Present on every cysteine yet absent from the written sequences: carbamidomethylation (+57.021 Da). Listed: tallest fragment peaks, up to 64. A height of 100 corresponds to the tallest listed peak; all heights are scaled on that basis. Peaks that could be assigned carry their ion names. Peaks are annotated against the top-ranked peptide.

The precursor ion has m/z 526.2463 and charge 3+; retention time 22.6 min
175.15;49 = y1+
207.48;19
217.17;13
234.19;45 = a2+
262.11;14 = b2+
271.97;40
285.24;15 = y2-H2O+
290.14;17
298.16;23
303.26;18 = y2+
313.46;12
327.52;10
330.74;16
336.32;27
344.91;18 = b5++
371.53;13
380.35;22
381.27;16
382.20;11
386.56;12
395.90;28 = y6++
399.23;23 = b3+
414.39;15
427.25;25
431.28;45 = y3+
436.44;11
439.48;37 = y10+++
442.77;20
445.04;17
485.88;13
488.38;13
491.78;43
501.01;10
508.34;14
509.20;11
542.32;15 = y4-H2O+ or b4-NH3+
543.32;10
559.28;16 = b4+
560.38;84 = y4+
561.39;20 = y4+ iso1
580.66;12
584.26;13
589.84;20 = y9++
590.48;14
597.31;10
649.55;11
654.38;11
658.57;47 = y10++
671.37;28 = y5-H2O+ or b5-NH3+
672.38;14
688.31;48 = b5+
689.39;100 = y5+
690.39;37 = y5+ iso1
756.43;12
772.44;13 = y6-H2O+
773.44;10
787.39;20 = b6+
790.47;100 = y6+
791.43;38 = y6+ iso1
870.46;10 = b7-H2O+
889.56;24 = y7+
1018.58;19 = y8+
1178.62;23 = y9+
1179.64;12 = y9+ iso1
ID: NFHCEVTEEQKR (99%)
Formula: C65H101N21O23S; Theoretical neutral mass: 1575.7100 Da; Precursor mass error: +4.5 ppm; Intensity explained: 63%; Bond coverage: 10 of 11; From protein: Uncharacterized protein (Tb10.389.1160, Q388Z1); Protein positions: 221-232; Organism: Trypanosoma brucei; Order not shown by the fragments: N1-F2

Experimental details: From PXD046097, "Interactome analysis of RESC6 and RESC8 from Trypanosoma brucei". The sample was taken from Trypanosoma brucei. Experimental condition: strain: procyclic form 29-13; material: mitochondrial extract; extract: streptavidin pulldown of biotinylated proteins; genotype: RESC8-TurboID, RESC14 RNAi. The protein sample was treated with trypsin for digestion. Peptides were fragmented with HCD and the spectra were recorded on Orbitrap Fusion Lumos. Fragment m/z values are accurate only to about 0.5.